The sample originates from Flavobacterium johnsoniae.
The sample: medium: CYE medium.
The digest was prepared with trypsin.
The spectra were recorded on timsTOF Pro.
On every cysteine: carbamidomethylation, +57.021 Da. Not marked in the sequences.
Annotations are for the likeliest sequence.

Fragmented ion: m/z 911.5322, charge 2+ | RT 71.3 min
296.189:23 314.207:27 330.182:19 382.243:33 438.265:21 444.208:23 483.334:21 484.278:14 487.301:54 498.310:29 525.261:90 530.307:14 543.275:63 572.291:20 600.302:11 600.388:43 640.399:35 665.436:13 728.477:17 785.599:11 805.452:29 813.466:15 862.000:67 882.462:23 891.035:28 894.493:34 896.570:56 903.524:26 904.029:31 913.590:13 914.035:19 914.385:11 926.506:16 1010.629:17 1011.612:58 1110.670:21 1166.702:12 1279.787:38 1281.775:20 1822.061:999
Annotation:
487.301,y5
600.388,y6
728.477,y7
896.570,y9
1010.629,y10
1166.702,y12
1279.787,y13
640.399,y13++
805.452,y16++
862.000,y17++
314.207,b3
543.275,b5
926.506,b9
525.261,b5-H2O
1822.061,precursor
444.208,int. LTND
Leading candidate: VLTNDLGVNPAKLIAAGR
Assignment confidence: secure
Mods: none; Elemental formula: C80H140N24O24; Share of listed intensity explained: 75%; Backbone bonds with an ion: 10 of 17; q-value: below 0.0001